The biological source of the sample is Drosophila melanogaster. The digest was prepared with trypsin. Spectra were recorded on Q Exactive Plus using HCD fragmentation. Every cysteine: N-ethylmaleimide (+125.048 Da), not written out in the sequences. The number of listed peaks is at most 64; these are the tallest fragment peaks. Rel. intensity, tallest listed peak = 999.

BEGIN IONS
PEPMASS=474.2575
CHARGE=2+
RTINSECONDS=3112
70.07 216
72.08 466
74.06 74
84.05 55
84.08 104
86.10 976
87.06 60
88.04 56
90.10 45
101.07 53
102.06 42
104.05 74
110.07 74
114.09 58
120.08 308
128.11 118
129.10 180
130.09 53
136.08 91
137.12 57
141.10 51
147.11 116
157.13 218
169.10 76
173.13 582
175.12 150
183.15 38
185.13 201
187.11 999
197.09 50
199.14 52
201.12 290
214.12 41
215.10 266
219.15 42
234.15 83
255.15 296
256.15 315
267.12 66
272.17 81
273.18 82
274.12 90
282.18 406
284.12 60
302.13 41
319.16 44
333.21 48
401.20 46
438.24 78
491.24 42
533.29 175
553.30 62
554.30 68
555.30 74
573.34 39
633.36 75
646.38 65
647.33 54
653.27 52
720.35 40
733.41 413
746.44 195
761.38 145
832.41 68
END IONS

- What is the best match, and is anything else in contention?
  DVSIAEVSK
ID confidence: 0.99

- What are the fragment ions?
  m/z 72.08: imm V
m/z 84.05: imm E-H2O
m/z 84.08: imm K-NH3
m/z 86.10: imm L/I
m/z 88.04: a1
m/z 102.06: imm E
m/z 129.10: y1-H2O
m/z 130.09: y1-NH3
m/z 147.11: y1
m/z 157.13: int(IA-CO)
m/z 173.13: int(SI-CO)
m/z 185.13: int(IA)
m/z 187.11: a2
m/z 197.09: b2-H2O
m/z 201.12: int(SI)
m/z 215.10: b2
m/z 234.15: y2
m/z 284.12: b3-H2O
m/z 302.13: b3
m/z 333.21: y3
m/z 401.20: int(SIAE)
m/z 533.29: y5
m/z 646.38: y6
m/z 733.41: y7

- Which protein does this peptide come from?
  Zinc finger protein piragua (prg, Q9VLK8), residues 41 to 49.

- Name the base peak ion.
  The ion observed at m/z 187.11 is a2. It represents the first 2 residues (DV), charge 1+, minus CO.